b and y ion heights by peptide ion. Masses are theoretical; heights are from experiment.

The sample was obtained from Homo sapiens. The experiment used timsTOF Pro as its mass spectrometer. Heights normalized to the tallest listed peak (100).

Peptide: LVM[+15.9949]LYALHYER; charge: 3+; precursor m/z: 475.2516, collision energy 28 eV
302.646 <86> [y(4)++]
304.162 <44> [y(2)+]
360.195 <46> [b(3)+]
467.225 <63> [y(3)+]
473.279 <23> [b(4)+]
604.284 <73> [y(4)+]
606.298 <50> [y(9)++]
636.343 <83> [b(5)+]
717.368 <45> [y(5)+]
788.405 <100> [y(6)+]
951.468 <31> [y(7)+]
1064.552 <45> [y(8)+]

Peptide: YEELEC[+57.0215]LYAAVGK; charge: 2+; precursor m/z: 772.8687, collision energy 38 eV
204.134 <11> [y(2)+]
293.113 <100> [b(2)+]
303.203 <52> [y(3)+]
374.240 <35> [y(4)+]
422.156 <69> [b(3)+]
445.277 <50> [y(5)+]
535.240 <39> [b(4)+]
608.340 <41> [y(6)+]
664.282 <22> [b(5)+]
721.424 <34> [y(7)+]
824.313 <10> [b(6)+]
881.455 <89> [y(8)+]
937.397 <21> [b(7)+]
1010.498 <46> [y(9)+]
1123.582 <30> [y(10)+]
1171.498 <14> [b(9)+]
1242.535 <35> [b(10)+]
1252.624 <20> [y(11)+]
1341.603 <9> [b(11)+]

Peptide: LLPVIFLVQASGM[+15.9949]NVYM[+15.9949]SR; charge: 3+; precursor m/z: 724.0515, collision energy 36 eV
227.175 <100> [b(2)+]
538.729 <69> [y(9)++]
572.250 <51> [y(4)+]
574.247 <68> [y(10)++]
671.318 <35> [y(5)+]
683.449 <15> [b(6)+]
785.361 <72> [y(6)+]
989.418 <43> [y(8)+]
1147.487 <83> [y(10)+]
1374.614 <74> [y(12)+]

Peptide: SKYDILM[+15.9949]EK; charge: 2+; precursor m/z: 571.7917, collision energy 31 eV
216.134 <56> [b(2)+]
379.198 <50> [b(3)+]
423.191 <21> [y(3)+]
494.225 <27> [b(4)+]
536.275 <49> [y(4)+]
607.309 <30> [b(5)+]
649.359 <17> [y(5)+]
764.386 <68> [y(6)+]
927.449 <100> [y(7)+]

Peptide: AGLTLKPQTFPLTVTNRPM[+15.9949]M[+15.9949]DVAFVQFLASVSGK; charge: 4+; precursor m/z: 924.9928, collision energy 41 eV
291.166 <70> [y(3)+]
343.198 <53> [b(4)+]
390.235 <27> [y(4)+]
455.771 <66> [b(9)++]
456.282 <53> [b(5)+]
468.761 <50> [y(9)++]
477.267 <55> [y(5)+]
529.306 <45> [b(10)++]
548.304 <94> [y(6)+]
577.832 <57> [b(11)++]
627.348 <79> [y(12)++]
661.388 <100> [y(7)+]
681.429 <41> [b(7)+]
734.432 <62> [b(14)++]
784.956 <20> [b(15)++]
808.456 <74> [y(8)+]
809.488 <16> [b(8)+]
910.536 <43> [b(9)+]
920.028 <22> [b(17)++]
936.515 <31> [y(9)+]
1035.583 <29> [y(10)+]
1057.604 <41> [b(10)+]
1065.030 <52> [y(19)++]
1115.553 <16> [y(20)++]
1165.088 <40> [y(21)++]
1173.103 <50> [b(21)++]
1182.652 <28> [y(11)+]
1215.611 <88> [y(22)++]
1253.689 <18> [y(12)+]
1258.156 <20> [b(23)++]
1320.680 <66> [y(24)++]
1331.690 <57> [b(24)++]
1368.789 <9> [b(13)+]

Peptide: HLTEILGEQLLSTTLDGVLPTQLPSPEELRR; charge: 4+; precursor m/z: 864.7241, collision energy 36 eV
251.150 <82> [b(2)+]
444.304 <26> [y(3)+]
481.241 <29> [b(4)+]
511.269 <11> [b(9)++]
567.811 <82> [b(10)++]
573.347 <40> [y(4)+]
594.325 <52> [b(5)+]
624.353 <35> [b(11)++]
667.869 <100> [b(12)++]
707.409 <68> [b(6)+]
711.889 <56> [y(12)++]
764.430 <34> [b(7)+]
768.431 <86> [y(13)++]
768.917 <55> [b(14)++]
817.965 <36> [y(14)++]
846.476 <69> [y(15)++]
893.473 <25> [b(8)+]
903.989 <54> [y(16)++]
960.531 <51> [y(17)++]
961.017 <40> [b(18)++]
1011.055 <73> [y(18)++]
1021.531 <72> [b(9)+]
1061.579 <87> [y(19)++]
1096.611 <46> [y(9)+]
1105.095 <51> [y(20)++]
1134.615 <22> [b(10)+]
1161.637 <16> [y(21)++]
1218.179 <47> [y(22)++]
1247.699 <53> [b(11)+]
1334.731 <26> [b(12)+]

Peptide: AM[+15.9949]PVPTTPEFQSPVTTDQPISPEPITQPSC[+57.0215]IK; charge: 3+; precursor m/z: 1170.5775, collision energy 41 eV
604.312 <76> [y(5)+]
613.301 <100> [b(6)+]
635.329 <83> [y(11)++]
678.845 <89> [y(12)++]
714.349 <39> [b(7)+]
783.913 <53> [y(14)++]
1104.564 <61> [y(20)++]
1215.571 <17> [b(11)+]
1269.651 <70> [y(11)+]

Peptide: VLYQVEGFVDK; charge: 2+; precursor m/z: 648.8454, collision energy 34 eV
213.160 <70> [b(2)+]
262.140 <90> [y(2)+]
361.208 <37> [y(3)+]
376.223 <63> [b(3)+]
504.282 <54> [b(4)+]
565.298 <100> [y(5)+]
603.350 <12> [b(5)+]
694.341 <66> [y(6)+]
793.409 <37> [y(7)+]
921.468 <82> [y(8)+]
1084.531 <13> [y(9)+]
1197.615 <72> [y(10)+]

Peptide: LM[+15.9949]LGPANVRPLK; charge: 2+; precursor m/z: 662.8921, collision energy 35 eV
261.127 <100> [b(2)+]
528.285 <86> [b(5)+]
612.419 <93> [y(5)+]
726.462 <54> [y(6)+]
797.499 <88> [y(7)+]
894.552 <51> [y(8)+]
951.573 <63> [y(9)+]
1064.657 <88> [y(10)+]